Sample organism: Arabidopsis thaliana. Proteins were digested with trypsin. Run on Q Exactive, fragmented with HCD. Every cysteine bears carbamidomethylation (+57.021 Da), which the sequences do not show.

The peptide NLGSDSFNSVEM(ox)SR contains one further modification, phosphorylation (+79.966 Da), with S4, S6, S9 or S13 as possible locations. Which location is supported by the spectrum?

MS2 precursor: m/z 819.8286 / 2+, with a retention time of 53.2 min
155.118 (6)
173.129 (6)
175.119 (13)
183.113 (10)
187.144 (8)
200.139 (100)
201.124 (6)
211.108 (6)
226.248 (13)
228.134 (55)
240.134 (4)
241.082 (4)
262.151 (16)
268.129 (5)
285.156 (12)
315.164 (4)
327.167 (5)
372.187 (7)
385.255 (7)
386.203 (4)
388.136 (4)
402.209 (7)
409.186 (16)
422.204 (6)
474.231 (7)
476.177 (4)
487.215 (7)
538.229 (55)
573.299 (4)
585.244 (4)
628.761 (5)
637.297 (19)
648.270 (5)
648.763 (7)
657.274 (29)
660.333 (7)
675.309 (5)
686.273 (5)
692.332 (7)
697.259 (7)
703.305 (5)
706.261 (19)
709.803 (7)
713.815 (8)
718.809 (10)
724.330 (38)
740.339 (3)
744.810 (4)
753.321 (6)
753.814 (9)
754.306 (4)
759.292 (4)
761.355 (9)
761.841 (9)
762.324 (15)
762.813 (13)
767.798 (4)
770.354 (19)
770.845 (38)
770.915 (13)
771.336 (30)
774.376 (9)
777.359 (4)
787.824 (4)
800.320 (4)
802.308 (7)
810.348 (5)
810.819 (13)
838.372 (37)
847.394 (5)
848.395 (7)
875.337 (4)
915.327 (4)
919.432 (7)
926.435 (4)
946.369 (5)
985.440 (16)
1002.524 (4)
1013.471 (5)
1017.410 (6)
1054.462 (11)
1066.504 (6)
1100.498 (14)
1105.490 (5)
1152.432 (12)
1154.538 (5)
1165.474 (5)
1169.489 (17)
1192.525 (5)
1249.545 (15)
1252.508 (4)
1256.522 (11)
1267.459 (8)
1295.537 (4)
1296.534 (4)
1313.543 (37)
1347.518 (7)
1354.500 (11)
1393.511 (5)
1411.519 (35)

The peptide is NLGSDS(ph)FNSVEM(ox)SR, with the modification on S6. Compatible with b5 at 487.215, y9 at 1152.432 and y10 at 1267.459: S6. Not compatible: S4. Take y6 at 724.330, y7 at 838.372 and y8 at 985.440: this evidence fits S6 and not S9. Ion evidence (y4 at 538.229, y6 at 724.330 and y7 at 838.372) fits S6, not S13.

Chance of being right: 99%
Interpreted peaks:
m/z 175.119: y1
m/z 200.139: a2
m/z 211.108: b2-NH3
m/z 228.134: b2
m/z 262.151: y2
m/z 268.129: b3-NH3
m/z 285.156: b3
m/z 372.187: b4
m/z 409.186: y3
m/z 474.231: y4-CH4SO
m/z 487.215: b5
m/z 538.229: y4
m/z 573.299: y5-CH4SO
m/z 585.244: y10-H3PO4++
m/z 628.761: y11-H3PO4++
m/z 637.297: y5
m/z 657.274: y12-H3PO4++
m/z 660.333: y6-CH4SO
m/z 697.259: y12-H2O++
m/z 703.305: b7-H3PO4
m/z 706.261: y12++
m/z 713.815: y13-H3PO4++
m/z 724.330: y6
m/z 770.845: prec-H3PO4++
m/z 774.376: y7-CH4SO
m/z 787.824: prec-CH4SO++
m/z 810.819: prec-H2O++
m/z 838.372: y7
m/z 915.327: b8
m/z 985.440: y8
m/z 1054.462: y9-H3PO4
m/z 1152.432: y9
m/z 1169.489: y10-H3PO4
m/z 1256.522: y11-H3PO4
m/z 1267.459: y10
m/z 1313.543: y12-H3PO4
m/z 1347.518: y12-CH4SO
m/z 1354.500: y11
m/z 1393.511: y12-H2O
m/z 1411.519: y12